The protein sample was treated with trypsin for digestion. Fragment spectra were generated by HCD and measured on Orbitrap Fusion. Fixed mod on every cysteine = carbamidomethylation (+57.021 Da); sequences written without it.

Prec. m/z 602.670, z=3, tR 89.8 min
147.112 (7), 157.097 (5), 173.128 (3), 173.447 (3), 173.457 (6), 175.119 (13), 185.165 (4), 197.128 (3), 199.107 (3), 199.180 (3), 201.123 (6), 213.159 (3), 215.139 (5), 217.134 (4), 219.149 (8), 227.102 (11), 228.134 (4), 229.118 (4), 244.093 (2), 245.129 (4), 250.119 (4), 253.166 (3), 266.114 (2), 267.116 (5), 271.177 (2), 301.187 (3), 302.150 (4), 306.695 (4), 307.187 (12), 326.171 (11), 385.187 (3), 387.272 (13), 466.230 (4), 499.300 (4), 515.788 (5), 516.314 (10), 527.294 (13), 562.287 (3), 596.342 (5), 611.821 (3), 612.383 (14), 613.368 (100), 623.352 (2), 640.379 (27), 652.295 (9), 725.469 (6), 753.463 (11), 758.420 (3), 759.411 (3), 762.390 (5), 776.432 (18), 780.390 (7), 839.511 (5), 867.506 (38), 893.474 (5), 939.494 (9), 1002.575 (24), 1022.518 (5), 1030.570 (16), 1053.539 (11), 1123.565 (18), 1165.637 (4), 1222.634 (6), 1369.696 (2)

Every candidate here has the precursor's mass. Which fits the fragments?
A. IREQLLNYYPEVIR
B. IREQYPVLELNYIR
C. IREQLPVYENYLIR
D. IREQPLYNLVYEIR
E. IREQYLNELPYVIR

Answer: A (IREQLLNYYPEVIR).

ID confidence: very high
Ion assignments: 175.119 -> y1; 185.165 -> int. VI-CO; 199.107 -> int. PE-CO; 201.123 -> int. EV-CO; 213.159 -> int. VI; 227.102 -> int. PE; 228.134 -> int. LN; 229.118 -> int. EV; 253.166 -> b2-NH3; 271.177 -> y2-NH3; 307.187 -> y5^2; 326.171 -> int. PEV; 387.272 -> y3; 499.300 -> a4; 515.788 -> b8^2; 516.314 -> y4; 527.294 -> b4; 596.342 -> y5-NH3; 612.383 -> a5; 613.368 -> y5; 623.352 -> b5-NH3; 640.379 -> b5; 725.469 -> a6; 753.463 -> b6; 758.420 -> y6-H2O; 759.411 -> y6-NH3; 776.432 -> y6; 839.511 -> a7; 867.506 -> b7; 939.494 -> y7; 1002.575 -> a8; 1030.570 -> b8; 1053.539 -> y8